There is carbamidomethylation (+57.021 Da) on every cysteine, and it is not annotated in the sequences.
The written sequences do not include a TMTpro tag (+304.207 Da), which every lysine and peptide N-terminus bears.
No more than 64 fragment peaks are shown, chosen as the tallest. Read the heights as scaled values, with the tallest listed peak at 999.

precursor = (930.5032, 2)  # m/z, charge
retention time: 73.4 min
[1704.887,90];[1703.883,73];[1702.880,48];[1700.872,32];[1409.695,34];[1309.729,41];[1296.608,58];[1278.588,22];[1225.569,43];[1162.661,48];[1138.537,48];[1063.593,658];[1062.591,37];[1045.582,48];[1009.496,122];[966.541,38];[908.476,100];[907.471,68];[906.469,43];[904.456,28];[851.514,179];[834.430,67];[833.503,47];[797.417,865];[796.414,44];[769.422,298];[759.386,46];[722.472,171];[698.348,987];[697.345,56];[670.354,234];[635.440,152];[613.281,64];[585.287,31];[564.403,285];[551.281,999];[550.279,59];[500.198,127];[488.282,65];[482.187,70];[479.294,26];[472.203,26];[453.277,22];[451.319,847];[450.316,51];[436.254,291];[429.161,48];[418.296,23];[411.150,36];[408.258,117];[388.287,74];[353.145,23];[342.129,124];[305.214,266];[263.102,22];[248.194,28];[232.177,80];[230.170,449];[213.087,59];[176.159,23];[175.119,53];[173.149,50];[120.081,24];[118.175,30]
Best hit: MDFVPDESAIK (confidence 0.99)
Precursor mass error: -4.2 ppm | Share of listed intensity explained: 79% | Cleavages seen: 10 of 10 | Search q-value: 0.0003 | Residues the ladder does not order: none
Peak assignments: imm. F at 120.081; internal PD at 213.087; internal DF at 263.102; tag ion at 305.214; internal PDE at 342.129; a1 at 408.258; internal PDES at 429.161; b1 at 436.254; y1 at 451.319; internal PDESA at 500.198; b2 at 551.281; y2 at 564.403; internal PDESAI at 613.281; y3 at 635.440; a3 at 670.354; b3 at 698.348; y4 at 722.472; a4 at 769.422; b4 at 797.417; y5-H2O at 833.503; y5 at 851.514; y6 at 966.541; b6 at 1009.496; y7-H2O at 1045.582; y7 at 1063.593; b7 at 1138.537; y8 at 1162.661; b8 at 1225.569; b9-H2O at 1278.588; b9 at 1296.608; y9 at 1309.729; b10 at 1409.695

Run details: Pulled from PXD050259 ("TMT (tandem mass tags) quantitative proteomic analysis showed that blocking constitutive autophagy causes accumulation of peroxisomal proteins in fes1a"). Sampled organism(s): Arabidopsis thaliana. Enzyme: trypsin. Run on Q Exactive HF, fragmented with HCD.